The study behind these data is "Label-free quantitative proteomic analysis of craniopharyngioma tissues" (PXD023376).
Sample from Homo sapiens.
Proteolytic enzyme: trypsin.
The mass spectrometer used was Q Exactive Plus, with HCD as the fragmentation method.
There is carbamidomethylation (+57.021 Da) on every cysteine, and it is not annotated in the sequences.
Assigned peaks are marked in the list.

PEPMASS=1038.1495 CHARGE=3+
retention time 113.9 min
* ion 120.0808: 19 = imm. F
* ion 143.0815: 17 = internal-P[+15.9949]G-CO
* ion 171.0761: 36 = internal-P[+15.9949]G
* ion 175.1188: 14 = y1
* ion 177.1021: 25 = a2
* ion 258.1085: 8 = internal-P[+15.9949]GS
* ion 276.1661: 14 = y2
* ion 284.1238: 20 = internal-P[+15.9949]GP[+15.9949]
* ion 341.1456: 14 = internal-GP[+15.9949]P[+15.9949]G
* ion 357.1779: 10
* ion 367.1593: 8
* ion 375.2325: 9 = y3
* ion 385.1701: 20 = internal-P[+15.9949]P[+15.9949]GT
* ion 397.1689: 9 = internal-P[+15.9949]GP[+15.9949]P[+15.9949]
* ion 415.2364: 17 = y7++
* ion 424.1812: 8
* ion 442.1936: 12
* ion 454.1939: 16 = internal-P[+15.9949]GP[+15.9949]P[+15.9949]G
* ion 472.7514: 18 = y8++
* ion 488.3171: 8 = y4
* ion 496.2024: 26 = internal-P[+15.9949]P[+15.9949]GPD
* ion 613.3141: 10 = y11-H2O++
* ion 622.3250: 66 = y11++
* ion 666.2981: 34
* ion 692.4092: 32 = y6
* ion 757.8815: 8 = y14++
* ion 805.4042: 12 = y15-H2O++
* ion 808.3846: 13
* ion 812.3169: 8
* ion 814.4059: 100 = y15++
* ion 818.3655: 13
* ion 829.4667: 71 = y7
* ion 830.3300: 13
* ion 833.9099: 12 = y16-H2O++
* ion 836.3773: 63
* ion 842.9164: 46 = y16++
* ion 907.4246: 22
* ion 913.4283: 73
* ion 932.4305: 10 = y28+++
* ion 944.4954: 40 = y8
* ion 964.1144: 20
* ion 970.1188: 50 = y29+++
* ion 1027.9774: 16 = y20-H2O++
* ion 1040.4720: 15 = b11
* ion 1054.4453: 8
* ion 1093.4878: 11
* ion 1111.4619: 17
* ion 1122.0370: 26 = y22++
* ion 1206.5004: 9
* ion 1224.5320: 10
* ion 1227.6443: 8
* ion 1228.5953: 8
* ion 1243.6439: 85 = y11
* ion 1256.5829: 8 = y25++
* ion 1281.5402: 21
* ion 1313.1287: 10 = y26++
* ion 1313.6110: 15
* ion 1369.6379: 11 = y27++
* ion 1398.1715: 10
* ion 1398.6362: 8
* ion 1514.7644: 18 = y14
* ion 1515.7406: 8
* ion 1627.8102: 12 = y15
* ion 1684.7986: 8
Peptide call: GFP[+15.9949]GP[+15.9949]P[+15.9949]GPDGLP[+15.9949]GSMGP[+15.9949]P[+15.9949]GTP[+15.9949]SVDHGFLVTR (60%); else GFP[+15.9949]GPP[+15.9949]GP[+15.9949]DGLP[+15.9949]GSMGP[+15.9949]P[+15.9949]GTP[+15.9949]SVDHGFLVTR (10%)
The doubt is over which residue is modified.
Neutral mass: 3111.427 Da